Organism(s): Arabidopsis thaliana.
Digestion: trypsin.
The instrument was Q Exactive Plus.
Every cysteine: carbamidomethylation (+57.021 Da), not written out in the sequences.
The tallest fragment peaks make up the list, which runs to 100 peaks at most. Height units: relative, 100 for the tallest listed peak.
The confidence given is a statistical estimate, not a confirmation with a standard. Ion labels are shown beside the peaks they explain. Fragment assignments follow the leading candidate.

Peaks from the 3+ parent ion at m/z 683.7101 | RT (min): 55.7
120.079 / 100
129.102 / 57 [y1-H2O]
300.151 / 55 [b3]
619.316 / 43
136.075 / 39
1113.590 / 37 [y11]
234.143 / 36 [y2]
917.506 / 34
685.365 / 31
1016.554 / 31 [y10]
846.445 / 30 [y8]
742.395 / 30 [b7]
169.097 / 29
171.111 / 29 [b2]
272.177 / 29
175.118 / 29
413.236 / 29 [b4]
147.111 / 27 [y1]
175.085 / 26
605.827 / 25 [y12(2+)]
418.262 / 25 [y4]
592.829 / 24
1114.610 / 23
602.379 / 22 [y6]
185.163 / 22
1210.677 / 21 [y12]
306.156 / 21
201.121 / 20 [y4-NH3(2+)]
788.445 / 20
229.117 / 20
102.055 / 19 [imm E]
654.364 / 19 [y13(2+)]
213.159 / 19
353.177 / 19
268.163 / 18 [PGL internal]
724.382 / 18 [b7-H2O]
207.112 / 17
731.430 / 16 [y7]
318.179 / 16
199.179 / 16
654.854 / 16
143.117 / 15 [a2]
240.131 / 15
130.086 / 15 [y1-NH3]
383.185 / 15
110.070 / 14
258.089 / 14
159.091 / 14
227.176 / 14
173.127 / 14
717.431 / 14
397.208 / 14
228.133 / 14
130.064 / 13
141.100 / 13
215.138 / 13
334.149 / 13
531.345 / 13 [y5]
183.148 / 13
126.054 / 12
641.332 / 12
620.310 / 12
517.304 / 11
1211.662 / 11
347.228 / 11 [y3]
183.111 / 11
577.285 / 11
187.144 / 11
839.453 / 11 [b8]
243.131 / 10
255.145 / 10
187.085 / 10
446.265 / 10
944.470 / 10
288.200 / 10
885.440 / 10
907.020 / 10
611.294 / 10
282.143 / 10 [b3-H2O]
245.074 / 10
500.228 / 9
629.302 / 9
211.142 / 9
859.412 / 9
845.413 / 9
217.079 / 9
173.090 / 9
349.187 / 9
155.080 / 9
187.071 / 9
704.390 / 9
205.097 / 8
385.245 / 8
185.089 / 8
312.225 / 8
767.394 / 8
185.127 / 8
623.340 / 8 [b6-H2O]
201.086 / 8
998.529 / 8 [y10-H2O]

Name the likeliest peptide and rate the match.
  LGELLDTPPPGLDEAIAISK: almost certain

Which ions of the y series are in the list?
y1, y2, y3, y4, y5, y6, y7, y8, y10, y11, y12 and y13.

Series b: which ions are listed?
b2, b3, b4, b7 and b8.

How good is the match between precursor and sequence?
That is an error of +2.1 ppm, since the calculated m/z is 683.7087.